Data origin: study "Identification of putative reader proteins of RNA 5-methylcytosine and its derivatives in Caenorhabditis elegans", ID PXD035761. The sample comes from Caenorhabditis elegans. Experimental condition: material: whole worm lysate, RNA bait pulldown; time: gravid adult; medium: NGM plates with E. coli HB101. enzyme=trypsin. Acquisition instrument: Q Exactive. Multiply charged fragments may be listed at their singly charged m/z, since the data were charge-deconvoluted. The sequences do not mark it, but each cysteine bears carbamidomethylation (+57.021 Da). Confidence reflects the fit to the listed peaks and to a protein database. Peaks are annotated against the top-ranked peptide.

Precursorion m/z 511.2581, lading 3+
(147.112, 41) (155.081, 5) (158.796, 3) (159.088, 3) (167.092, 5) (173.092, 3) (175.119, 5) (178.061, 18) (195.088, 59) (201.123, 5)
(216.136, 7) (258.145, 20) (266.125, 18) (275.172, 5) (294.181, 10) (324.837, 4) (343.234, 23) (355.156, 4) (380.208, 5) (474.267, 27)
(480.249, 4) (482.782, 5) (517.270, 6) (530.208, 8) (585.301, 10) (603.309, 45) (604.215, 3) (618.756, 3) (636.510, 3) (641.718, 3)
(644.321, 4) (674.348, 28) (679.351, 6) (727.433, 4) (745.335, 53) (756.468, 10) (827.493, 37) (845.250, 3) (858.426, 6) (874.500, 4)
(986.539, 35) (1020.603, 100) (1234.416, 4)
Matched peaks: 147.112 = y1+ | 216.136 = b2+ | 258.145 = b5++ | 275.172 = y2+ | 474.267 = y4+ | 585.301 = y5-H2O+ | 603.309 = y5+ | 674.348 = y6+ | 745.335 = b7+ | 858.426 = b8+
Rank 1: SKLEGDDLAEAQQK (99%)
Modified residues: none
Elemental formula: C63H106N18O26
Error: -0.1 ppm
Bonds covered: 8 of 13
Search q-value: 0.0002
Protein: Putative H/ACA ribonucleoprotein complex subunit 4 (dkc-1, O17919)
Position in protein: 8-21
Taxon: Caenorhabditis elegans